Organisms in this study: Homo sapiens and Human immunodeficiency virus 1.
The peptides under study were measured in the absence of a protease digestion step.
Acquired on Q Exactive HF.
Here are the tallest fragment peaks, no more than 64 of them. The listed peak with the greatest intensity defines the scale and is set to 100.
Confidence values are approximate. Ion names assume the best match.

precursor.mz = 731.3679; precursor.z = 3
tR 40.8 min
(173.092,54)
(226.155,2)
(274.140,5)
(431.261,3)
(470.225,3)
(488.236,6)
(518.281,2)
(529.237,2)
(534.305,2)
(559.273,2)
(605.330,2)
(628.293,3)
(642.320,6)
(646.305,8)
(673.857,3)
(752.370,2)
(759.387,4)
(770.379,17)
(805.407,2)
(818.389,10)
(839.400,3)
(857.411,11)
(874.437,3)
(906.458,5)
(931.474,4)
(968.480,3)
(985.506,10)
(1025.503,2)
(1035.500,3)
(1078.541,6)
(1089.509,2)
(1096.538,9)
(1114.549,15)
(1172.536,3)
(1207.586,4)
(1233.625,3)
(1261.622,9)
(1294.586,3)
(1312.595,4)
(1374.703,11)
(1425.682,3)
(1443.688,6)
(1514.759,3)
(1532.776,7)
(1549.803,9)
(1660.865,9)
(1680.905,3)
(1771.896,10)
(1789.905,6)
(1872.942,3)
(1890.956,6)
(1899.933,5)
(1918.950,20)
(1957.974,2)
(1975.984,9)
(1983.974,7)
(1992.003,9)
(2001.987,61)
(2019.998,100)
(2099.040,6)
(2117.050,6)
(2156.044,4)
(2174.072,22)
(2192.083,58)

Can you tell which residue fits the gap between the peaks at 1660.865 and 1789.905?
Delta = 129.040; match: glutamate (E) (residue mass 129.043).

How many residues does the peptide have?
19 residues.

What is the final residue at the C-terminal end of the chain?
Glycine [G].

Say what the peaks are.
173.092 is y_2+; 274.140 is y_3+; 488.236 is internal KEET; 529.237 is b_4+; 642.320 is b_5+; 752.370 is b_6-H2O+; 770.379 is b_6+; 818.389 is y_8+; 839.400 is b_7-H2O+; 857.411 is b_7+; 931.474 is y_9+; 968.480 is b_8-NH3+; 985.506 is b_8+; 1078.541 is y_10+; 1096.538 is b_9-H2O+; 1114.549 is b_9+; 1207.586 is y_11+; 1233.625 is a_10+; 1261.622 is b_10+; 1374.703 is b_11+; 1514.759 is b_13-H2O+; 1532.776 is b_13+; 1660.865 is b_14+; 1771.896 is b_15-H2O+; 1789.905 is b_15+; 1890.956 is a_16+; 1918.950 is b_16+; 1992.003 is a_17+; 2001.987 is b_17-H2O+; 2019.998 is b_17+; 2099.040 is b_18-H2O+; 2117.050 is b_18+; 2192.083 is precursor+

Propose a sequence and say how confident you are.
{"ENRELQSKEFLSAKEETPG": "very high"}

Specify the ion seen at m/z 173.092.
Ion y_2+ is the peak at m/z 173.092: the last 2 residues (PG), charge 1+.

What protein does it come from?
Equilibrative nucleobase transporter 1 (SLC43A3, Q8NBI5, Homo sapiens), residues 242 to 260.

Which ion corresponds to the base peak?
The ion b_17+ gives the peak at m/z 2019.998; it corresponds to the first 17 residues (ENRELQSKEFLSAKEET), charge 1+.